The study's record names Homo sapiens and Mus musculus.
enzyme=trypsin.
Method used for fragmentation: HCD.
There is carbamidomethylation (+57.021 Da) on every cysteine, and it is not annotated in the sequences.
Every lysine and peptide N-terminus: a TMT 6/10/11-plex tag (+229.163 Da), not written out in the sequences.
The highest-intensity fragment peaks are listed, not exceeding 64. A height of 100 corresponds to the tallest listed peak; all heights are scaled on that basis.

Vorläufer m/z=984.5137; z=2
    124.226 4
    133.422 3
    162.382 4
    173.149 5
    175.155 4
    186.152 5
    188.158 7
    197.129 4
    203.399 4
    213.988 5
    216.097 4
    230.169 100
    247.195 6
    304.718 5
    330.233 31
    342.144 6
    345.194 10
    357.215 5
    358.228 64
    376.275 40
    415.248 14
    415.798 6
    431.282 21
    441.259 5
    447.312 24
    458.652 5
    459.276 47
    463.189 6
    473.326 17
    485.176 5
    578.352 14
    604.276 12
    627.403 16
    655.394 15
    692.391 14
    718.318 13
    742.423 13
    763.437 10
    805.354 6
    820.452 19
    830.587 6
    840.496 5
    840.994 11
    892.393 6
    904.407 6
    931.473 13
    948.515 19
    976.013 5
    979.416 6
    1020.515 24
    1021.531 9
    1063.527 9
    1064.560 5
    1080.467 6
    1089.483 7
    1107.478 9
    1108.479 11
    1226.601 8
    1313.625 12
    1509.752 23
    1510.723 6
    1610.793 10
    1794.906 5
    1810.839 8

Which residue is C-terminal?
Lysine, written K.

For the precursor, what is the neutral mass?
That works out to 1967.013 Da: (m/z − 1.00728) × 2.

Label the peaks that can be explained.
376.28 (y1) | 447.31 (y2) | 578.35 (y3) | 692.39 (y4) | 763.44 (y5) | 820.45 (y6) | 948.52 (y7) | 1063.53 (y8) | 1226.60 (y9) | 1313.63 (y10) | 1509.75 (y12) | 1610.79 (y13) | 358.23 (b1) | 459.28 (b2) | 655.39 (b4) | 742.42 (b5) | 1020.52 (b7) | 931.47 (y7-NH3) | 441.26 (b2-H2O) | 330.23 (a1) | 431.28 (a2) | 627.40 (a4) | 976.01 (precursor-NH3++) | 197.13 (int(PV)) | 230.17 (whole tag)

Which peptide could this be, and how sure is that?
1) QTPVSYDQGANMAK [99%]
Probable second peptide in the scan: GDSDNSSSQVPPM(ox)LQDTDKPK, 3+, precursor 983.84. Ions: 473.33 (y2) | 604.28 (b4) | 718.32 (b5) | 805.35 (b6) | 830.59 (y3) | 979.42 (b8) | 1107.48 (b9)